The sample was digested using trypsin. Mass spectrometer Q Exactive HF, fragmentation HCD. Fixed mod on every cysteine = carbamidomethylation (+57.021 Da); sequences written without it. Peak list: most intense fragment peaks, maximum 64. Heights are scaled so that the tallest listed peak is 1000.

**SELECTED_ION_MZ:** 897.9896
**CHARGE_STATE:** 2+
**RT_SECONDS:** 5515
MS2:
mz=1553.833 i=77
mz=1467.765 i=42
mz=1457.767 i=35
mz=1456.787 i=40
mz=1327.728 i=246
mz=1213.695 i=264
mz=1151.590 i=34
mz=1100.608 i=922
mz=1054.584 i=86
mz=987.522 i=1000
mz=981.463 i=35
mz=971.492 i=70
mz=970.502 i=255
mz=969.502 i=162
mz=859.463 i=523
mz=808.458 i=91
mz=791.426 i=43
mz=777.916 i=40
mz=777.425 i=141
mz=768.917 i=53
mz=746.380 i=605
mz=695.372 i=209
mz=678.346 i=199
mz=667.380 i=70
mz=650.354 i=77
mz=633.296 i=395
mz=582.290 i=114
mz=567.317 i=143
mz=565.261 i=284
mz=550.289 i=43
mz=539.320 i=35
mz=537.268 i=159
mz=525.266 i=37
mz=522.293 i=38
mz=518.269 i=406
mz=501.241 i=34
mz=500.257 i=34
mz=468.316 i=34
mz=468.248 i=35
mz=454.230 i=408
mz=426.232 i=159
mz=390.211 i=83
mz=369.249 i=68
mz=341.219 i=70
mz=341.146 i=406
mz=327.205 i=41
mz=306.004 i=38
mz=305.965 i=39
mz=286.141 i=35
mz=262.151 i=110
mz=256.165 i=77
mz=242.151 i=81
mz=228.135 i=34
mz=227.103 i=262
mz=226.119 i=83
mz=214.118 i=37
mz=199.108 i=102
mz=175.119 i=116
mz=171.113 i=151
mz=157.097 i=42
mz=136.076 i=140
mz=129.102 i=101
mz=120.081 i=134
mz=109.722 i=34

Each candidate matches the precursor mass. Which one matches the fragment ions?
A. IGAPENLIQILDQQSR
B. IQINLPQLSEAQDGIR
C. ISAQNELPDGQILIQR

It is A, IGAPENLIQILDQQSR.

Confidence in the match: high
Annotated peaks:
b(2) 171.11
y(1) 175.12
internal PE-CO 199.11
internal GAP 226.12
internal PE 227.10
internal NL 228.14
b(3) 242.15
y(2) 262.15
internal PEN 341.15
internal NLI 341.22
y(3) 390.21
internal PENL 454.23
b(5) 468.25
internal LIQI 468.32
y(4)-H2O 500.26
y(4)-NH3 501.24
y(4) 518.27
b(6)-NH3 565.26
internal PENLI 567.32
b(6) 582.29
y(5) 633.30
a(7) 667.38
b(7)-NH3 678.35
b(7) 695.37
y(6) 746.38
y(13)^2 777.43
b(8)-NH3 791.43
b(8) 808.46
y(7) 859.46
y(8)-NH3 970.50
y(8) 987.52
y(9) 1100.61
y(10) 1213.70
y(11) 1327.73
y(12) 1456.79
y(13) 1553.83